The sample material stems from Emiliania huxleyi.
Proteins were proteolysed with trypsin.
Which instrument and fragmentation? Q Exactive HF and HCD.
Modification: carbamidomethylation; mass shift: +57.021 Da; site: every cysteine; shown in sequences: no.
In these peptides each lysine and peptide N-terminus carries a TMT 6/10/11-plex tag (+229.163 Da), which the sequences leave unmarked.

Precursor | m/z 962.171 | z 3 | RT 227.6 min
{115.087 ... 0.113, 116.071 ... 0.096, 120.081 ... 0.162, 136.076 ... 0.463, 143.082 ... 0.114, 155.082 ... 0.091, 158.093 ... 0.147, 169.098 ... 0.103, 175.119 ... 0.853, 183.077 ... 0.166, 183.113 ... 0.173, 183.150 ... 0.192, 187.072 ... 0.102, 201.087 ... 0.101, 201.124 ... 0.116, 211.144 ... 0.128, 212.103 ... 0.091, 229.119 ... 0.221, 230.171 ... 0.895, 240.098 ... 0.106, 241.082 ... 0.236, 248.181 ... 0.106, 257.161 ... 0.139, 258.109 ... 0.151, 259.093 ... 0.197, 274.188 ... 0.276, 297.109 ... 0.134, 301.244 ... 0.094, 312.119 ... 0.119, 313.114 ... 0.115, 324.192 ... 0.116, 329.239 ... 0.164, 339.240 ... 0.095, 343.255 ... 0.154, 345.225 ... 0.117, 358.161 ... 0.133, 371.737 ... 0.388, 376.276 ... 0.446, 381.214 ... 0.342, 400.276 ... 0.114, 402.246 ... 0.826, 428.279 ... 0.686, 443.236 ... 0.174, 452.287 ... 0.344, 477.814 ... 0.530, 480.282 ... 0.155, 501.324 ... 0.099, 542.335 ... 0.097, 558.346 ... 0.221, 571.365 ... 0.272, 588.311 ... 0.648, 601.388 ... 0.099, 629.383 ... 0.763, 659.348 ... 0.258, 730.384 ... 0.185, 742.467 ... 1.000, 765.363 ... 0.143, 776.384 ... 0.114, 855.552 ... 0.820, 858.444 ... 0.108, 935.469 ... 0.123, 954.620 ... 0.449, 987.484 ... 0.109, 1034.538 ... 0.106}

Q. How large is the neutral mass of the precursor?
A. First m/z − 1.00728, then × 3: 2883.491 Da.

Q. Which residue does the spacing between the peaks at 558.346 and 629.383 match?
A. gap=71.037; residue=alanine (A); residue mass=71.037

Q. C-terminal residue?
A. Arginine, i.e. R.

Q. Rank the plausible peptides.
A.
1. VATGALLVEEAGSDAAAAAEQAAGEGAVR, probability 0.99

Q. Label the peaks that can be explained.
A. b6+ at 742.467, intact tag at 230.171, y1+ at 175.119, y4+ at 402.246, b7+ at 855.552, b5+ at 629.383, y6+ at 588.311, b8+ at 954.620, y2+ at 274.188, y7+ at 659.348, internal-EE-H2O at 241.082, internal-VE at 229.119, b4+ at 558.346, internal-EE at 259.093, y8+ at 730.384, internal-EA-H2O at 183.077, b1+ at 329.239, internal-EQ at 258.109, y1-NH3+ at 158.093, y2-NH3+ at 257.161, internal-VEE at 358.161, y3+ at 345.225, internal-VE-CO at 201.124, b2+ at 400.276, internal-AA at 143.082, internal-AA-CO at 115.087, y10+ at 987.484, y9+ at 858.444, internal-EQ-H2O at 240.098, internal-DA at 187.072, internal-EA at 201.087, a5+ at 601.388, b3+ at 501.324, a1+ at 301.244